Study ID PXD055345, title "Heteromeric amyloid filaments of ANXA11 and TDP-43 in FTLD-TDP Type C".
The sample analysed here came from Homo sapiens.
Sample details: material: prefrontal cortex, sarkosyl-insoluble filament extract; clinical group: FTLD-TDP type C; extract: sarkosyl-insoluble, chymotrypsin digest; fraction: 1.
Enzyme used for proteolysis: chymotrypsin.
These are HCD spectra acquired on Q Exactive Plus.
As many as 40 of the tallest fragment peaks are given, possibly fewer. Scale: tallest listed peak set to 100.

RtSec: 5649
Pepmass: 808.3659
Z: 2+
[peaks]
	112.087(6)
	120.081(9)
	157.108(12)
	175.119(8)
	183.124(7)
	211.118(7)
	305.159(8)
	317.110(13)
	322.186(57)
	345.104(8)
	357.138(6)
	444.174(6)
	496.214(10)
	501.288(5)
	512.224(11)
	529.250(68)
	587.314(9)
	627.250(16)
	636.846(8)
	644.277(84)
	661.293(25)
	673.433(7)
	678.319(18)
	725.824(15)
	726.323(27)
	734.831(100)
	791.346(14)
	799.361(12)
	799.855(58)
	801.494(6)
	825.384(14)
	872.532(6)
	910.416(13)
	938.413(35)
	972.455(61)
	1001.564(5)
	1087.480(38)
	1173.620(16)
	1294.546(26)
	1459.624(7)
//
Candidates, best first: {"RAWDDFFPGSDRF": "very high"}
Molecular formula: C75H98N20O21 | Theoretical neutral mass: 1614.7215 Da | Error: -2.7 ppm | Matched intensity: 74% | Bonds covered: 7 of 12 | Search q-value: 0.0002 | Source protein: PRA1 family protein 3 (ARL6IP5, O75915) | Location: 9-21 | Organism: Homo sapiens | Observed mass: 1614.717 Da
Assigned peaks:
mz,ion
644.277,b5
529.250,b4
972.455,y8
799.855,prec-NH3 2+
322.186,y2
1087.480,y9
938.413,b7
726.323,b12 2+ 13C
1294.546,b11
661.293,y6-NH3
678.319,y6
627.250,b5-NH3
725.824,b12 2+
825.384,y7
791.346,b6
910.416,a7
799.361,prec-H2O 2+
512.224,b4-NH3
120.081,immonium F
305.159,y2-NH3
1459.624,y12
211.118,b2-NH3
112.087,immonium R-NH3
357.138,internal PGSD